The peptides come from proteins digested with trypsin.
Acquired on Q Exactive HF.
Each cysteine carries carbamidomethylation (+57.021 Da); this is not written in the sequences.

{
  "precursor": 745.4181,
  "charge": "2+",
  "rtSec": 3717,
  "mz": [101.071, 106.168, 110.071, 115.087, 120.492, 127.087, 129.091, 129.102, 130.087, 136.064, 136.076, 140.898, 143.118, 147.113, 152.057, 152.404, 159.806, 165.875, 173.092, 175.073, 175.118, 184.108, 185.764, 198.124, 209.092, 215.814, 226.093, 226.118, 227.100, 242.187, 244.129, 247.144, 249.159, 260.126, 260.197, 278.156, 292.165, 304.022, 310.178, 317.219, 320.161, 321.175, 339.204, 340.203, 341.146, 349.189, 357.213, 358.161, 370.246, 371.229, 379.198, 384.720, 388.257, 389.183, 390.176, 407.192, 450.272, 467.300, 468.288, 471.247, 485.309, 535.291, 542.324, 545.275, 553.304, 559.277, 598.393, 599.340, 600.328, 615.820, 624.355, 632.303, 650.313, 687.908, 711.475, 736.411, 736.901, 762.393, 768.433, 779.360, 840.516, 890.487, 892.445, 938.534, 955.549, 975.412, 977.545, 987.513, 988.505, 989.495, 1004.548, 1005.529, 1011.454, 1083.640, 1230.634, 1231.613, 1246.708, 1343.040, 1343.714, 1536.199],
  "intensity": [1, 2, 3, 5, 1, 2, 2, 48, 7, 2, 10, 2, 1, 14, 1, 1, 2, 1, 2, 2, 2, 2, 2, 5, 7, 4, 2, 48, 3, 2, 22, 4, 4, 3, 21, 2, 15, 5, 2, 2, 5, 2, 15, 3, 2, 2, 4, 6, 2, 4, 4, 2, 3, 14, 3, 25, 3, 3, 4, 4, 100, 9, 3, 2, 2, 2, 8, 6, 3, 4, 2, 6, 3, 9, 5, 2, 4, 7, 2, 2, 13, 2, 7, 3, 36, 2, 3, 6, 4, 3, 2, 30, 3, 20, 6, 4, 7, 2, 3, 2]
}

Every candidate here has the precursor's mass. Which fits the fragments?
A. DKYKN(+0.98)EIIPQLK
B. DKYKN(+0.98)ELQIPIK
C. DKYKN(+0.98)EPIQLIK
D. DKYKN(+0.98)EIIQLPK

A fits best. Match counts for b and y ions: 23 for A, 20 for B, 20 for C and 19 for D.

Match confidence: firm
Fragment annotation: 101.071: Q immonium, 129.102: y1-18, 130.087: y1-17, 136.076: Y immonium, 147.113: y1, 226.118: b2-18, 227.100: b2-17, 242.187: y2-18, 244.129: b2, 260.197: y2, 292.165: internal-KY, 339.204: internal-IPQ, 358.161: internal-N(+0.98)EI, 370.246: y3-18, 371.229: y3-17, 379.198: a3, 388.257: y3, 389.183: b3-18, 390.176: b6^2, 407.192: b3, 467.300: y4-18, 468.288: y4-17, 471.247: internal-N(+0.98)EII, 485.309: y4, 535.291: b4, 542.324: y9^2, 598.393: y5, 615.820: b10^2, 632.303: b5-18, 650.313: b5, 687.908: y11^2, 711.475: y6, 736.411: parent-18^2, 736.901: parent-17^2, 779.360: b6, 840.516: y7, 892.445: b7, 938.534: y8-17, 955.549: y8, 987.513: b8-18, 988.505: b8-17, 1005.529: b8, 1083.640: y9, 1230.634: b10, 1246.708: y10, 1343.714: b11